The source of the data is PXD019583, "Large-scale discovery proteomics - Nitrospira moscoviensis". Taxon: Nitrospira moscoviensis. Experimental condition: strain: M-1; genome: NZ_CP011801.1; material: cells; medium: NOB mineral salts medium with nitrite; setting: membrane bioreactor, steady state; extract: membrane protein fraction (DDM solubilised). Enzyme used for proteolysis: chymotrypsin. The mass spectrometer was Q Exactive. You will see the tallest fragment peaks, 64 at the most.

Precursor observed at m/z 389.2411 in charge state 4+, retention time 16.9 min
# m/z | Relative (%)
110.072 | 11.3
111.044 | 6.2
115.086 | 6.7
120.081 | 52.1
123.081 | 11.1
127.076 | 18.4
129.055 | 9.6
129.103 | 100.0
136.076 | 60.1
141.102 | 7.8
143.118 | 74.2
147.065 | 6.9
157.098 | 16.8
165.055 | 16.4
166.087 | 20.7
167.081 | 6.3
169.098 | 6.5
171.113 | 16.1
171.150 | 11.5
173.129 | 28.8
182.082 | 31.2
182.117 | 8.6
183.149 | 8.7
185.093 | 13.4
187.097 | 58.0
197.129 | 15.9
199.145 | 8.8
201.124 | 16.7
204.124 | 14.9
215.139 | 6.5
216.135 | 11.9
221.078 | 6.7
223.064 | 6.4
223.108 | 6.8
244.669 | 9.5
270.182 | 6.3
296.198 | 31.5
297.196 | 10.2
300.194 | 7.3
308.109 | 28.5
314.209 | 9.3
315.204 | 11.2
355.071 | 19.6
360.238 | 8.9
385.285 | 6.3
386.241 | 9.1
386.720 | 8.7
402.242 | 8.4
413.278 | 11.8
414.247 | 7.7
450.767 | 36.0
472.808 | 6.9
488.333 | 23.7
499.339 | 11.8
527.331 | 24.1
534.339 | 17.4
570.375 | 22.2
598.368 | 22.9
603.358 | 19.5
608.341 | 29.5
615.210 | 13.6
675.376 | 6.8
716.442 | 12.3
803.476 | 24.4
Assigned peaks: y4 488.33 | y4++ 244.67 | y5 603.36 | y6 716.44 | y7 803.48 | y7++ 402.24 | y8++ 450.77 | y12+++ 414.25 | b2 215.14 | b3 314.21 | b4 413.28 | y1-H2O 129.10 | b2-H2O 197.13 | b3-H2O 296.20 | a4 385.29
Call: ITVVVAAPSLDGKRK - 0.99
Chemical formula: C69H124N20O20
Error: +3.4 ppm
Bond coverage: 8 of 14
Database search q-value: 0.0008
Source protein: Large ribosomal subunit protein uL22 (rplV, A0A0K2G9U8)